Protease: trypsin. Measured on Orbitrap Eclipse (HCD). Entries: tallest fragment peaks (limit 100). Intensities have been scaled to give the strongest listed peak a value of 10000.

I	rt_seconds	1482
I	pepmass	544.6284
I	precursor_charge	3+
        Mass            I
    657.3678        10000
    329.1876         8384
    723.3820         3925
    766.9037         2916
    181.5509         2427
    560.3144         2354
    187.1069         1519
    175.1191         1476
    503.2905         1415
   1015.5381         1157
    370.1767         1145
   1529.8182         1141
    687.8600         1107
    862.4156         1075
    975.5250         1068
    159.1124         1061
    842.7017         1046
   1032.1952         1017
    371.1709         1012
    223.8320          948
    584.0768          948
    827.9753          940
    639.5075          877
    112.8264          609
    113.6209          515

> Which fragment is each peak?
159.1124 = a_2 | 175.1191 = y_1 | 187.1069 = b_2 | 329.1876 = y_6 2+ | 503.2905 = y_4 | 560.3144 = y_5 | 657.3678 = y_6 | 687.8600 = y_14 2+ | 723.3820 = y_15 2+ | 766.9037 = y_16 2+ | 862.4156 = b_10 | 975.5250 = b_11 | 1015.5381 = y_10

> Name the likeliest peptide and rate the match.
VSAGSSKASSLPGSLQR (0.99)

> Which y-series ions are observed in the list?
y1, y4, y5, y6, y10, y14, y15 and y16.

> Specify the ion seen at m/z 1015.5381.
Assignment for m/z 1015.5381: y_10, i.e. the last 10 residues (ASSLPGSLQR), charge 1+.

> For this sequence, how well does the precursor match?
The theoretical m/z is 544.6286, which gives an error of -0.3 ppm.

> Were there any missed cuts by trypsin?
Yes; the enzyme missed 1, after K7.